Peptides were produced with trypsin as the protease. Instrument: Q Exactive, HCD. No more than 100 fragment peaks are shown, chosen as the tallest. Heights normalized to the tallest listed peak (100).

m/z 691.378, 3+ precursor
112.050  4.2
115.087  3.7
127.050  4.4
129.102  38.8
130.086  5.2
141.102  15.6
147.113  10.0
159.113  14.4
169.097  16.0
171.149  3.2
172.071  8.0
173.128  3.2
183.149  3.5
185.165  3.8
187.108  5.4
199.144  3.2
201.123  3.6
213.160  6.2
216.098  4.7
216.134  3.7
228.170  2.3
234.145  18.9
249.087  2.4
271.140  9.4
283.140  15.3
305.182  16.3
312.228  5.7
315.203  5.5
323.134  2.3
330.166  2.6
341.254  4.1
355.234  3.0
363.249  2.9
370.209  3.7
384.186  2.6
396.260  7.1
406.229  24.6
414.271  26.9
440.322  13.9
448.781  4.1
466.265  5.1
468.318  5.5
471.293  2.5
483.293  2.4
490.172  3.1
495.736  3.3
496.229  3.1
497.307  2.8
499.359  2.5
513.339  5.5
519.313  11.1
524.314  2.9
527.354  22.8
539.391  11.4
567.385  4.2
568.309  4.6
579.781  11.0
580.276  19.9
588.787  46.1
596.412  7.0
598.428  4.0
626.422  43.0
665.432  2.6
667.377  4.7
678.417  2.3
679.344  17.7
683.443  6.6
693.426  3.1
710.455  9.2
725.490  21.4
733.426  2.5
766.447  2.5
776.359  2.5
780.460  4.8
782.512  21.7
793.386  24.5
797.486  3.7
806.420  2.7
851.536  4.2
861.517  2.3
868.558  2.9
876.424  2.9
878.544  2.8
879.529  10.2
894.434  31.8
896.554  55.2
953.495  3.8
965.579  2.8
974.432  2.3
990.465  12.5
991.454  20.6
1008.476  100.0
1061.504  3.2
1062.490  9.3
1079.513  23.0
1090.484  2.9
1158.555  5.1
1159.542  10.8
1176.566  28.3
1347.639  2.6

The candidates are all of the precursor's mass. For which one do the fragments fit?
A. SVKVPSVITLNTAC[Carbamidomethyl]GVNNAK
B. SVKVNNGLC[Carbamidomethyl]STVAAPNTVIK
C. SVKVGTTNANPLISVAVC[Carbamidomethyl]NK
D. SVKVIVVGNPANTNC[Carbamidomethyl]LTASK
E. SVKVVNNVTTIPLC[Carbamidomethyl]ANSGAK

Best fit: D
Matched b and y ions: 4 for A, 4 for B, 5 for C, 24 for D and 5 for E.

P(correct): 0.99
Fragment matches:
ion	m/z
y1	147.11
y2	234.15
y3	305.18
y4	406.23
y5	519.31
y6	679.34
y7	793.39
y8	894.43
y9	1008.48
y10	1079.51
y11	1176.57
y11^2	588.79
y13	1347.64
b2	187.11
b3	315.20
b4	414.27
b5	527.35
b6	626.42
b7	725.49
b7^2	363.25
b8	782.51
b9	896.55
b9^2	448.78
b10^2	497.31
y1-H2O	129.10
y1-NH3	130.09
y2-H2O	216.13
y7-NH3	776.36
y8-H2O	876.42
y9-H2O	990.47
y9-NH3	991.45
y9-H2O^2	495.74
y9-NH3^2	496.23
y10-H2O	1061.50
y10-NH3	1062.49
y11-H2O	1158.56
y11-NH3	1159.54
y11-H2O^2	579.78
y11-NH3^2	580.28
b2-H2O	169.10
b4-H2O	396.26
b9-H2O	878.54
b9-NH3	879.53
b11-NH3^2	524.31
a2	159.11
a5	499.36
a6	598.43
a9	868.56
internal VV-CO	171.15
internal GN	172.07
internal VI-CO	185.17
internal VV	199.14
internal VI	213.16
internal NT	216.10
internal VK	228.17
internal VGN	271.14
internal NPA	283.14
internal VIV	312.23
internal KVI	341.25
internal VVGN	370.21
internal PANT	384.19
internal VKVI	440.32
internal NTNC[Carbamidomethyl]	490.17